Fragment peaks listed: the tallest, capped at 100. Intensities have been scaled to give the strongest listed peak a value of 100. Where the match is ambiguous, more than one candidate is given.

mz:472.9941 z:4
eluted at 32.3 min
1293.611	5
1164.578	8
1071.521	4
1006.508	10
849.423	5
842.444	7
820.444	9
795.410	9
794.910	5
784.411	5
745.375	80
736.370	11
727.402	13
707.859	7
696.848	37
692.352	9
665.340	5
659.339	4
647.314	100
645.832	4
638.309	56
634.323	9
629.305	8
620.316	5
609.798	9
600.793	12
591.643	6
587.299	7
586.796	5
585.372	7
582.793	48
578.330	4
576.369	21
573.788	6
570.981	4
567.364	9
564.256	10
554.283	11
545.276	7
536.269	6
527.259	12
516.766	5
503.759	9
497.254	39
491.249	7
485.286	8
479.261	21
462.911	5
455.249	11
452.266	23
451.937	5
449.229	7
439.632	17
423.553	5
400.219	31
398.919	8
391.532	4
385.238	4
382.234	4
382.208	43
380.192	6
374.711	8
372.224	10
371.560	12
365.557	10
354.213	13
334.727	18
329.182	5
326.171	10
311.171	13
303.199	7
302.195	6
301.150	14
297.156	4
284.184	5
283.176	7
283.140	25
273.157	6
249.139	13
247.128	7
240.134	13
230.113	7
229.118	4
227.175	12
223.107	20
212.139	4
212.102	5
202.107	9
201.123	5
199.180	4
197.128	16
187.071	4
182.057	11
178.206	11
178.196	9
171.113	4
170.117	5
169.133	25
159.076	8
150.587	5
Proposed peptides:
1. AAGTVPVEGTGEKKHGFFG	near certain
PTMs: none
Elemental formula: C85H129N23O26
Monoisotopic mass: 1887.9479 Da
Share of listed intensity explained: 59%
Cleavages seen: 11 of 18
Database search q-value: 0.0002
Protein's organism: Physcomitrium patens
Annotated peaks:
647.314: y12(2+)
745.375: y14(2+)
638.309: y12-H2O(2+)
582.793: y11(2+)
382.208: b5-H2O
497.254: y14(3+)
696.848: y13(2+)
400.219: b5
169.133: internal VP-CO
283.140: b4-H2O
479.261: b6-H2O
223.107: y2
197.128: internal VP
301.150: b4
736.370: y14-H2O(2+)
554.283: y10(2+)
564.256: y5
372.224: a5
326.171: internal PVE
1006.508: y9
692.352: y6
503.759: y9(2+)
820.444: y7
795.410: y15(2+) isotope
159.076: internal GT
1164.578: y11
545.276: y10-H2O(2+)
230.113: internal AGT
573.788: y11-H2O(2+)
273.157: a4
212.102: internal AGT-H2O
201.123: internal TV
329.182: internal AGTV
794.910: y15(2+)
1293.611: y12
578.330: b7-H2O
187.071: internal EG
229.118: internal VE

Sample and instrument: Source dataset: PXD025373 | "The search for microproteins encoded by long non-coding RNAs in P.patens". The material is from Physcomitrium patens. The sample: material: gametophore; extract: endogenous peptides. These are peptides measured without any protease digest. Instrument: Q Exactive HF; fragmentation: HCD.